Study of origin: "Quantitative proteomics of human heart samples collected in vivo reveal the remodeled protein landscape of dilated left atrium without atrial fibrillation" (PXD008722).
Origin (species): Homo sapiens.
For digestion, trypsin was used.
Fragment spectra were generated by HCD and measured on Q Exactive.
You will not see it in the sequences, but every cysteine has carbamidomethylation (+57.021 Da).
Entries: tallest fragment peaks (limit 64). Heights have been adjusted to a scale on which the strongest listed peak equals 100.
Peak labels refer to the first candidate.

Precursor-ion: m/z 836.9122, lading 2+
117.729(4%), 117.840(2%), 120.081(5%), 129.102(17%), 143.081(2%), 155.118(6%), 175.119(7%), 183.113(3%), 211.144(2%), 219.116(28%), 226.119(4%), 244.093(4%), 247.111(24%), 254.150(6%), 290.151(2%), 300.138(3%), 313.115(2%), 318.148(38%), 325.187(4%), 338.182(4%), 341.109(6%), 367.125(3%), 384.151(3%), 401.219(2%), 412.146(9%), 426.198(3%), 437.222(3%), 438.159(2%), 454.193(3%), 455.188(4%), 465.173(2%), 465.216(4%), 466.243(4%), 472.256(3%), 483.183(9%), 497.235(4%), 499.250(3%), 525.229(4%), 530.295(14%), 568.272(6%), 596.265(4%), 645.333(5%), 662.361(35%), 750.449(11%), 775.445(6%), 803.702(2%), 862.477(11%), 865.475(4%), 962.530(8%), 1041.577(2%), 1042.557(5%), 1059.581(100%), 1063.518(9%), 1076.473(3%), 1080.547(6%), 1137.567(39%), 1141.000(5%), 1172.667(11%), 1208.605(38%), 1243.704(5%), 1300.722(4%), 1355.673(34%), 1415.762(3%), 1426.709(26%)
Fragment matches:
175.119  y_1 +R
338.182  y_2 +Y
466.243  y_3 +Q
662.361  y_5 +PV
775.445  y_6 +L
862.477  y_7 +S
1080.547  y_8 +W(diox)
1137.567  y_9 +G
1208.605  y_10 +A
1355.673  y_11 +F
1426.709  y_12 +A
247.111  b_2 +M(ox)V
318.148  b_3 +A
465.216  b_4 +F
645.333  y_5-NH3
1063.518  y_8-NH3
183.113  b_2-CH4SO
254.150  b_3-CH4SO
300.138  b_3-H2O
401.219  b_4-CH4SO
472.256  b_5-CH4SO
219.116  a_2
290.151  a_3
437.222  a_4
211.144  LP internal
325.187  PVQ internal
120.081  imm(F)
First choice: M(ox)VAFAGW(diox)SLPVQYR [good, 90%]
Modifications: oxidation on M1 and dioxidation on W7; Formula: C77H113N19O21S; Bonds covered: 11 of 13; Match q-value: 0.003; Protein: Aminomethyltransferase, mitochondrial (AMT, P48728); Position in protein: 49-62; Species: Homo sapiens; Measured neutral mass: 1671.810 Da